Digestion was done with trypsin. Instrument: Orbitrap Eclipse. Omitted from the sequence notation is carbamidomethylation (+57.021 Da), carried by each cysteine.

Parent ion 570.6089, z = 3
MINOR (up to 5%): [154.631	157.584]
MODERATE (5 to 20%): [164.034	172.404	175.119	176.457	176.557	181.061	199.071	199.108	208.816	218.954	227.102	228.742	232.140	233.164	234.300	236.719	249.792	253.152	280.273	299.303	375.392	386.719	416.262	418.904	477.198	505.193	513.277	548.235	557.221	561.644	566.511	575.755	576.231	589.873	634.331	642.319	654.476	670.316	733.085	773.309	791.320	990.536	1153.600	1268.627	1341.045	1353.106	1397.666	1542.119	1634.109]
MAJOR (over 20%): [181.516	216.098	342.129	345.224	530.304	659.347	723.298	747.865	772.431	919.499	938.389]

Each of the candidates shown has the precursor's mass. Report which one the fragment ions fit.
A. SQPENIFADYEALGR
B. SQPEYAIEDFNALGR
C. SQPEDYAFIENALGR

C, sequence SQPEDYAFIENALGR.

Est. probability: 99%
Interpreted peaks: 175.119 [y1] | 199.071 [b2-NH3] | 199.108 [internal PE-CO] | 216.098 [b2] | 227.102 [internal PE] | 232.140 [y2] | 342.129 [internal PED] | 345.224 [y3] | 386.719 [y7^2+] | 416.262 [y4] | 505.193 [internal PEDY] | 513.277 [y5-NH3] | 530.304 [y5] | 557.221 [b5] | 576.231 [internal PEDYA] | 642.319 [y6-NH3] | 659.347 [y6] | 723.298 [internal PEDYAF] | 747.865 [y13^2+] | 772.431 [y7] | 773.309 [b7-H2O] | 791.320 [b7] | 919.499 [y8] | 938.389 [b8] | 990.536 [y9] | 1153.600 [y10] | 1268.627 [y11] | 1397.666 [y12]